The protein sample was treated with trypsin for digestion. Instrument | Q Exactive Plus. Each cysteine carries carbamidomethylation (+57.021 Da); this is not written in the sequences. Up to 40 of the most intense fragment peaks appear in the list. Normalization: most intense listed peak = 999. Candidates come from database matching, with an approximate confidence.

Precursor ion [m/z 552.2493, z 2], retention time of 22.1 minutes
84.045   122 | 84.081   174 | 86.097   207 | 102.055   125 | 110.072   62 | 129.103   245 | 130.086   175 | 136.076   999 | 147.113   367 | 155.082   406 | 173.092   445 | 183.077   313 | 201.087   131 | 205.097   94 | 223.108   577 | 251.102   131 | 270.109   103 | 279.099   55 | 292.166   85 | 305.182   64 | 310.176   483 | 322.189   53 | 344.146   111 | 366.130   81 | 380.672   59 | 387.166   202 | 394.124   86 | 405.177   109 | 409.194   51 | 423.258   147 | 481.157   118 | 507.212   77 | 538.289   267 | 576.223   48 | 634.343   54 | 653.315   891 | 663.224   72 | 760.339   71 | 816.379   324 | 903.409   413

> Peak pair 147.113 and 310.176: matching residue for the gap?
Subtraction gives 163.063, which matches the residue mass of tyrosine (Y) (163.063).

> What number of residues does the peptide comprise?
It has 9 residues.

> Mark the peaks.
  147.113 y1
  310.176 y2
  423.258 y3
  538.289 y4
  653.315 y5
  816.379 y6
  903.409 y7
  201.087 b2
  129.103 y1-H2O
  130.086 y1-NH3
  292.166 y2-H2O
  183.077 b2-H2O
  270.109 b3-H2O
  663.224 b6-H2O
  102.055 a1
  173.092 a2
  223.108 int(SY-CO)
  251.102 int(SY)
  279.099 int(YD)
  344.146 int(DDI)
  366.130 int(SYD)
  394.124 int(YDD)
  481.157 int(SYDD)
  507.212 int(YDDI)
  84.045 E-H2O immonium
  84.081 K-NH3 immonium
  86.097 L/I immonium
  136.076 Y immonium

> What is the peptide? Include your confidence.
1. EASYDDIYK (secure)
Looks chimeric with: ALHHADDPYDTITGK/3 at m/z 551.93, with y3 305.182, b3 322.189, y6 634.343, b7 760.339